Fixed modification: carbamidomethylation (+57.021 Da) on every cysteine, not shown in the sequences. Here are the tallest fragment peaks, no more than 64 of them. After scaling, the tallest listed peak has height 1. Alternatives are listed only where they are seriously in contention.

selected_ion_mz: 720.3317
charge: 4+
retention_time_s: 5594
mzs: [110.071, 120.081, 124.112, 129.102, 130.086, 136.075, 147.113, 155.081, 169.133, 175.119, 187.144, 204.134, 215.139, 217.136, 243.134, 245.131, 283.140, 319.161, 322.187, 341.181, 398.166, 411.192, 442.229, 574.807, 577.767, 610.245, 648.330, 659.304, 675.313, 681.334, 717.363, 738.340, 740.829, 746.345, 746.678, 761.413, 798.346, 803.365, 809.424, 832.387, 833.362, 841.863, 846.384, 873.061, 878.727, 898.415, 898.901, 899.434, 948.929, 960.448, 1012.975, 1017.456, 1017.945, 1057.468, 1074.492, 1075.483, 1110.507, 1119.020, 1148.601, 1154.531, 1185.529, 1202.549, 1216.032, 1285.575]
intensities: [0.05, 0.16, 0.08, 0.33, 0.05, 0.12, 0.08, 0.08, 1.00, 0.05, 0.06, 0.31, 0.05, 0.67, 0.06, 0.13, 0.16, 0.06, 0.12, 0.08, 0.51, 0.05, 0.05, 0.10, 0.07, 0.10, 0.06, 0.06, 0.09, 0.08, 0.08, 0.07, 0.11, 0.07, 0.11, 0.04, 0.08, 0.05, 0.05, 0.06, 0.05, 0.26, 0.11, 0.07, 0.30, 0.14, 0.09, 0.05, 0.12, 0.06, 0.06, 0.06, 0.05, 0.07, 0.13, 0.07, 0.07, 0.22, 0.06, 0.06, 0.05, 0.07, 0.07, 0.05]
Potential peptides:
1. LMPGQDPDKTISDMFQNQDRNQDGK (99%)
Calculated monoisotopic mass: 2877.3022 Da; Mass error: -1.5 ppm; Backbone bonds with an ion: 17 of 24; Protein: Peptidyl-prolyl cis-trans isomerase FKBP10 (Fkbp10, Q61576)
Fragment matches: 147.113 = y1+ +K, 204.134 = y2+ +G, 319.161 = y3+ +D, 717.363 = y6+ +RNQ, 832.387 = y7+ +D, 960.448 = y8+ +Q, 1074.492 = y9+ +N, 1202.549 = y10+ +Q, 675.313 = y11++ +F, 740.829 = y12++ +M, 798.346 = y13++ +D, 841.863 = y14++ +S, 948.929 = y16++ +TI, 1012.975 = y17++ +K, 1119.020 = y19++ +PD, 746.345 = y19+++, 846.384 = y22+++ +GQD, 878.727 = y23+++ +P, 659.304 = y23++++, 245.131 = b2+ +LM, 129.102 = y1-H2O+, 130.086 = y1-NH3+, 1057.468 = y9-NH3+, 1185.529 = y10-NH3+, 1110.507 = y19-NH3++, 217.136 = a2+, 155.081 = int(PG), 187.144 = int(TI-CO), 215.139 = int(TI), 283.140 = int(PGQ), 341.181 = int(PDK), 398.166 = int(PGQD), 442.229 = int(PDKT), 610.245 = int(PGQDPD), 120.081 = F immonium, 746.678 = y19+++ isotope

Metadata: organism=Mus musculus. Digestion of the proteins employed trypsin. Instrument and fragmentation method: Orbitrap Exploris 480, HCD.